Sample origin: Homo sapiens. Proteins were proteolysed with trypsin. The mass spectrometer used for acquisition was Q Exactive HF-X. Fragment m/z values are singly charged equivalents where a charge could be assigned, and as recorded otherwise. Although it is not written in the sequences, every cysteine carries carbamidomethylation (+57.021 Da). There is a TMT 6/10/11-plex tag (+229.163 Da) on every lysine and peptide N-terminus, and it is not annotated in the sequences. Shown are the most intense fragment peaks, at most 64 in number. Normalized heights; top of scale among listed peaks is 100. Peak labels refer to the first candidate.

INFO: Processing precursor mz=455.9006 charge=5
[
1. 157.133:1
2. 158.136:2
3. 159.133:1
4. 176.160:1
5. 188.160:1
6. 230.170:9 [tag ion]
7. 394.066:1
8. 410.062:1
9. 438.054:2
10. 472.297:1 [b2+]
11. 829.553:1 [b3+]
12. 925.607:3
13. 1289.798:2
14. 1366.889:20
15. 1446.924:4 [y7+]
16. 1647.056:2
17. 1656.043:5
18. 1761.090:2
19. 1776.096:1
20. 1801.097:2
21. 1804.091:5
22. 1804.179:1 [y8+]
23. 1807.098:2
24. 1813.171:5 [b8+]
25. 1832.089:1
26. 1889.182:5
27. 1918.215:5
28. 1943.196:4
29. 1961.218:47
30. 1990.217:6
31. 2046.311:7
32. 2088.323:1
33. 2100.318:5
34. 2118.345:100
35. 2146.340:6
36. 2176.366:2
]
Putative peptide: LEKPKGKDSK
P(correct): 0.90
Other contenders: nothing close
PTMs: only the fixed ones; Theoretical neutral mass: 2274.4649 Da; Cleavages seen: 3 of 9; Protein's organism: Homo sapiens; Order taken from the database: L1-E2, P4-D8, S9-K10